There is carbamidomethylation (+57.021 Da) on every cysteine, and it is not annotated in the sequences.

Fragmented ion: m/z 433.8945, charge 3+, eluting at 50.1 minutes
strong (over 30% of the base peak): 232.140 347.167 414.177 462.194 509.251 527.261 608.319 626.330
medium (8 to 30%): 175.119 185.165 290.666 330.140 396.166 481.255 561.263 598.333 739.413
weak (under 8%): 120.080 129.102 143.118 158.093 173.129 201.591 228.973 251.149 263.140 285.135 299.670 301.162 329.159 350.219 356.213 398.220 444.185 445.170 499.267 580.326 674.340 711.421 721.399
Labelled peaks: 462.19 y4 | 232.14 y2 | 347.17 y3 | 626.33 b5 | 414.18 b3 | 527.26 b4 | 608.32 b5-H2O | 509.25 b4-H2O | 561.26 y5 | 396.17 b3-H2O | 739.41 b6 | 175.12 y1 | 598.33 a5 | 330.14 y3-NH3 | 445.17 y4-NH3 | 251.15 internal HL | 721.40 b6-H2O | 158.09 y1-NH3 | 499.27 a4 | 120.08 imm. F | 674.34 y6 | 444.19 y4-H2O | 285.14 internal FH | 711.42 a6 | 350.22 internal HLV | 398.22 internal FHL | 329.16 y3-H2O
Peptide: EFHLVLVDN(+0.98)GR
Conf.: 99%
Not ruled out: none close
Modifications: deamidation on N9
Elemental formula: C58H90N16O18
Explained intensity: 89%
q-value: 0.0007
Precursor neutral mass: 1298.662 Da

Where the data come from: Sample details: organism: Metallosphaera javensis; material: whole cells; treatment: none (host monoculture). For digestion, trypsin was used. Acquisition: HCD on Orbitrap Exploris 480.